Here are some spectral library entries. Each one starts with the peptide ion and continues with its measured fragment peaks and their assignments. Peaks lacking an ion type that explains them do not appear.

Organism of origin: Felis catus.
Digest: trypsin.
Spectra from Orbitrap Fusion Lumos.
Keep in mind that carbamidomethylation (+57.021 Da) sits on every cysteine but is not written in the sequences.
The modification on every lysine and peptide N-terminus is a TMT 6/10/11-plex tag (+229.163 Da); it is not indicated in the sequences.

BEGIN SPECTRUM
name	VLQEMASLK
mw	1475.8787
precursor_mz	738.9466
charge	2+
# peak_mz	rel. int.	assignment
230.169	999	cleaved tag
301.243	420	a_1
329.238	788	b_1
376.275	448	y_1
414.327	69	a_2
442.322	353	b_2
489.358	167	y_2
699.421	199	b_4
729.940	73	precursor-H2O^2
988.529	139	b_7
1035.565	384	y_7
1101.613	122	b_8
1148.647	469	y_8
END SPECTRUM
Confidence: good

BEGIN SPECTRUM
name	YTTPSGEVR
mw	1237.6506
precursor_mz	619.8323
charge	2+
# peak_mz	rel. int.	assignment
158.092	130	y_1-NH3
175.118	555	y_1
230.169	920	cleaved tag
257.159	161	y_2-NH3
274.186	813	y_2
365.237	223	a_1
371.157	142	internal PSGE
393.233	252	b_1
494.278	180	b_2
595.324	410	b_3
610.824	303	precursor-H2O^2
627.307	135	y_6-NH3
644.331	220	y_6
836.429	261	b_6
846.429	456	y_8
937.478	305	a_7
965.470	999	b_7
END SPECTRUM
Confidence: firm

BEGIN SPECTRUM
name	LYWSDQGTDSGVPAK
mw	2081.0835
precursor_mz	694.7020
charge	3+
# peak_mz	rel. int.	assignment
136.075	21	imm. Y
141.065	12	internal GT-H2O
141.102	27	internal PA-CO
159.076	12	internal GT
169.097	19	internal PA
185.055	24	internal SD-H2O
203.065	24	internal SD
230.169	92	cleaved tag
242.076	15	internal DSG-H2O
244.092	17	internal DQ
260.087	14	internal DSG
272.686	247	y_3^2
315.258	25	a_1
343.253	71	b_1
376.275	270	y_1
447.312	217	y_2
478.321	29	a_2
506.316	151	b_2
526.357	12	y_3-H2O
544.364	999	y_3
643.431	26	y_4
664.400	30	a_3
692.395	156	b_3
700.453	34	y_5
761.416	25	b_4-H2O
779.426	123	b_4
787.484	23	y_6
876.441	21	b_5-H2O
894.452	245	b_5
994.515	28	a_6
1022.511	130	b_6
1062.509	29	b_7-NH3
1079.532	61	b_7
1162.562	11	b_8-H2O
1180.579	33	b_8
1295.603	34	b_9
1382.638	19	b_10
1411.657	12	a_11
1421.644	22	b_11-H2O
1439.656	87	b_11
1538.725	14	b_12
END SPECTRUM
Confidence: firm